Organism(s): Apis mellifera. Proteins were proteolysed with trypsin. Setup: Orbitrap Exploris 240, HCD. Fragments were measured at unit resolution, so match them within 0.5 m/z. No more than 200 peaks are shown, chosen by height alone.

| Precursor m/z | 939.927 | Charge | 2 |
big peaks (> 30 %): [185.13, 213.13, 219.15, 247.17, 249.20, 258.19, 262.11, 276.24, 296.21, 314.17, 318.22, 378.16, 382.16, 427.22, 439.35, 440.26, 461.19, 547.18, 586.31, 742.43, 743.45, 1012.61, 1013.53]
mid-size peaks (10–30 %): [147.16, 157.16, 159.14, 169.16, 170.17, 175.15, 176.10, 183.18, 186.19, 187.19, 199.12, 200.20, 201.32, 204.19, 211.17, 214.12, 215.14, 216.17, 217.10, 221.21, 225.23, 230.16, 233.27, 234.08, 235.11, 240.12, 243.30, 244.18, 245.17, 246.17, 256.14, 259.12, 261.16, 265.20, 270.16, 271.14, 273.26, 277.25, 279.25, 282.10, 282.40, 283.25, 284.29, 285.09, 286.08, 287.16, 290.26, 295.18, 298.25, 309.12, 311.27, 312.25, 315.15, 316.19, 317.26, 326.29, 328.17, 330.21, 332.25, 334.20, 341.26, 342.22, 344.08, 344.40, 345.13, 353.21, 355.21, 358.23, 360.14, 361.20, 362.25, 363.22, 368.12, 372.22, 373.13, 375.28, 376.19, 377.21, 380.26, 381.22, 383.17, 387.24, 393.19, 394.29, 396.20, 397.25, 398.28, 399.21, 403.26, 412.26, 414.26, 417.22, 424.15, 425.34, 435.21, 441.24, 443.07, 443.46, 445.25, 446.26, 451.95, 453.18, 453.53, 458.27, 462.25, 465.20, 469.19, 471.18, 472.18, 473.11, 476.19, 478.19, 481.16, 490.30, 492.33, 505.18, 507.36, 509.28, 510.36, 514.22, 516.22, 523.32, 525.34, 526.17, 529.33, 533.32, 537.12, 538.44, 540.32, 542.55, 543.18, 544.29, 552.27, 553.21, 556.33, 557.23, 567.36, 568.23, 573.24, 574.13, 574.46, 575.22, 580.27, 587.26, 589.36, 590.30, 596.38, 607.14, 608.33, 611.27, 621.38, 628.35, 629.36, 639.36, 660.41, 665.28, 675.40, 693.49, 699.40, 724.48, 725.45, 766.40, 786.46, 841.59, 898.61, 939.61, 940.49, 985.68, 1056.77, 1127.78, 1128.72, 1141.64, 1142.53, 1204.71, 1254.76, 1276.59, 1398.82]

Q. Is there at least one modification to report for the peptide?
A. Yes. On the peptide: oxidation on M3.

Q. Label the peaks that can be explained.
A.
147.16	y1
221.21	a2
249.20	b2
258.19	y2-H2O
276.24	y2
378.16	b3-H2O
396.20	b3
439.35	y3
586.31	y4
587.26	y4 isotope
699.40	y5
742.43	y12++
1012.61	y8
1013.53	y8 isotope
1141.64	y9
1142.53	y9 isotope
1254.76	y10
1276.59	b11-NH3

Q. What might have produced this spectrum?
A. FTM(+15.99)NDLEPSEIFYEK
Probability: 99%

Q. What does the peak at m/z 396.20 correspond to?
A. m/z 396.20 represents b3, namely the first 3 residues (FTM), charge 1+.

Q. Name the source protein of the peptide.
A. Hexamerin 70a (Hex70a, A0A8U0WQF3), residues 566 to 580.